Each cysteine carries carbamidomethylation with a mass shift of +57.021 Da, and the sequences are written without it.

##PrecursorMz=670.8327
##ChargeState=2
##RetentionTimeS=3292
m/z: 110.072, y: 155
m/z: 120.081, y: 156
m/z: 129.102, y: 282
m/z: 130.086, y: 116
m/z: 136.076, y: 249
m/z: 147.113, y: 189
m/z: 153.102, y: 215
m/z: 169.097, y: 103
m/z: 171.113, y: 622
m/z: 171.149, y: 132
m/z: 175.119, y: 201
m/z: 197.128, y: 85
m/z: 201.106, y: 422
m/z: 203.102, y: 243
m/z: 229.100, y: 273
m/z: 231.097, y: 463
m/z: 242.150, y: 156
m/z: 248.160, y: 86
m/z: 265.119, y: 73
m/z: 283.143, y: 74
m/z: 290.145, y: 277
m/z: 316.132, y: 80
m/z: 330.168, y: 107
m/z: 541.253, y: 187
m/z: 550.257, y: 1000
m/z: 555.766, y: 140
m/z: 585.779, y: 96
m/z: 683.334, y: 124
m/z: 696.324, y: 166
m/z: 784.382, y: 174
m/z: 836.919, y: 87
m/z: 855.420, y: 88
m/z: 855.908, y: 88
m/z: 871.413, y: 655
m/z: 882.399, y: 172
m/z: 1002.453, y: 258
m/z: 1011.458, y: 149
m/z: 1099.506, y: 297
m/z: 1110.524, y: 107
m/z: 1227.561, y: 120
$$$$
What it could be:
* IGAPMSTSYNATK [firm, 99%]
Chemical formula: C57H93N15O20S | Measured neutral mass: 1339.651 Da
Peak annotations: y_1 +K at 147.113, y_2 +T at 248.160, y_6 at 683.334, y_7 +T at 784.382, y_8 +S at 871.413, y_9 +M at 1002.453, y_10 +P at 1099.506, y_10(2+) at 550.257, y_11(2+) +A at 585.779, y_12 +G at 1227.561, b_2 +IG at 171.113, b_3 +A at 242.150, y_1-H2O at 129.102, y_1-NH3 at 130.086, y_10-H2O(2+) at 541.253, b_2-H2O at 153.102, internal AP at 169.097, internal PM-CO at 201.106, internal PM at 229.100, internal PMS at 316.132, imm(Y) at 136.076

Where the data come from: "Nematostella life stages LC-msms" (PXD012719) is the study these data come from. organism=Nematostella vectensis. Protease used: trypsin. Instrument = Q Exactive; fragmentation = HCD.